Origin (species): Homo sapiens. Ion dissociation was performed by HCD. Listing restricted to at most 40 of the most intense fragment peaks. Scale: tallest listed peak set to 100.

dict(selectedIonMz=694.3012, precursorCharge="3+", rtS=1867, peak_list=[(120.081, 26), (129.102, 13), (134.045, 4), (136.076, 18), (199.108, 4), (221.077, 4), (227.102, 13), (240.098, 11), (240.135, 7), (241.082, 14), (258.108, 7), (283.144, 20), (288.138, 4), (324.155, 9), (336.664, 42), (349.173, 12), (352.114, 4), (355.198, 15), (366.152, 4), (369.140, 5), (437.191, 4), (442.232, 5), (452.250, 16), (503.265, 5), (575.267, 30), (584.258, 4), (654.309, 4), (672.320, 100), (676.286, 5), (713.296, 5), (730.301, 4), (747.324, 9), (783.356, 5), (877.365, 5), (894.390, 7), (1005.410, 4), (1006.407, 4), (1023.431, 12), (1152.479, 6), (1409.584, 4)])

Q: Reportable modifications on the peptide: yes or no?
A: No reportable modification.

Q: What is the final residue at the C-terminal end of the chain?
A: D, aspartate.

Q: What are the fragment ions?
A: 672.320 -> y6, 336.664 -> y6(2+), 575.267 -> y5, 120.081 -> F immonium, 283.144 -> a2, 136.076 -> Y immonium, 452.250 -> internal PPEK, 355.198 -> internal PEK, 227.102 -> internal EP, 1023.431 -> b8, 349.173 -> y3, 240.098 -> internal EQ-18, 747.324 -> b6, 324.155 -> internal EPP, 258.108 -> internal EQ, 894.390 -> b7, 1152.479 -> b9, 676.286 -> b5, 877.365 -> b7-17, 442.232 -> internal PEKS, 783.356 -> y7-18, 1006.407 -> b8-17, 437.191 -> internal NNHA, 654.309 -> y6-18, 288.138 -> y5(2+), 199.108 -> internal EP-28, 221.077 -> y2, 134.045 -> y1, 366.152 -> internal NNH, 730.301 -> b6-17, 1409.584 -> b11

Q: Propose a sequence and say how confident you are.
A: FYNNHAFEEQEPPEKSD, 0.99

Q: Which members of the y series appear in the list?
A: y1, y2, y3, y5 and y6.

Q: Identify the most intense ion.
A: That's y6 at m/z 672.320, in other words the last 6 residues (PPEKSD), charge 1+.

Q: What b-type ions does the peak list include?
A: b5, b6, b7, b8, b9 and b11.

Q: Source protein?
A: Sperm surface protein Sp17 (SPA17, Q15506), residues 68 to 84.